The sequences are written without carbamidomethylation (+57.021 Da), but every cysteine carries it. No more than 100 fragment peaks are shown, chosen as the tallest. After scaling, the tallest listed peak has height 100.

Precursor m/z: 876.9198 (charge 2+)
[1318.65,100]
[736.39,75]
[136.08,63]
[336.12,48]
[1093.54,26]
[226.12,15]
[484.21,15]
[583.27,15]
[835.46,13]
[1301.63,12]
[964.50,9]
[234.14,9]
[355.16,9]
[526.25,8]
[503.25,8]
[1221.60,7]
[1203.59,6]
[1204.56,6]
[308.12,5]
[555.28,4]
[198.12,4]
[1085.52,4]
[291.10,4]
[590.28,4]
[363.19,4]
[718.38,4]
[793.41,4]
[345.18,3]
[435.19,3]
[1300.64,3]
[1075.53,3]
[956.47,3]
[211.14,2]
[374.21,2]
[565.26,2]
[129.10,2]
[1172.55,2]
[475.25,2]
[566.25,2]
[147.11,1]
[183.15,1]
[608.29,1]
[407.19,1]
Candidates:
* DGYVPQEEVPLYESK: 0.99
Calculated monoisotopic mass: 1751.8254 Da; Precursor mass error: -0.2 ppm; Cleavages seen: 11 of 14; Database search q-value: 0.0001; Measured neutral mass: 1751.825 Da; Order not shown by the fragments: D1-Y3, P10-L11
Fragment assignments: 147.11: y1 | 234.14: y2 | 363.19: y3 | 526.25: y4 | 736.39: y6 | 835.46: y7 | 964.50: y8 | 1093.54: y9 | 1221.60: y10 | 1318.65: y11 | 336.12: b3 | 435.19: b4 | 129.10: y1-H2O | 345.18: y3-H2O | 718.38: y6-H2O | 1075.53: y9-H2O | 1203.59: y10-H2O | 1204.56: y10-NH3 | 1300.64: y11-H2O | 1301.63: y11-NH3 | 308.12: a3 | 407.19: a4 | 183.15: int(PL-CO) | 198.12: int(PQ-CO) | 211.14: int(PL) | 226.12: int(PQ) | 355.16: int(PQE) | 374.21: int(PLY) | 484.21: int(PQEE) | 503.25: int(PLYE) | 583.27: int(PQEEV) | 590.28: int(PLYES) | 136.08: imm. Y

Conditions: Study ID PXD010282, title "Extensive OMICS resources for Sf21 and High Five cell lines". Species listed for the study: Spodoptera frugiperda and Trichoplusia ni. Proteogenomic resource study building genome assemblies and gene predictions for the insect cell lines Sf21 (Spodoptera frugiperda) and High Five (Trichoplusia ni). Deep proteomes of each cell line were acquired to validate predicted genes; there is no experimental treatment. Experimental condition: strain: High Five; material: cells; extract: tryptic peptides, high pH reversed-phase prefractionated; method: MaxQuant Andromeda peak list, HCD FTMS. Protein cleavage by trypsin. Fragment peaks have been charge-reduced to 1+ wherever their charge could be determined.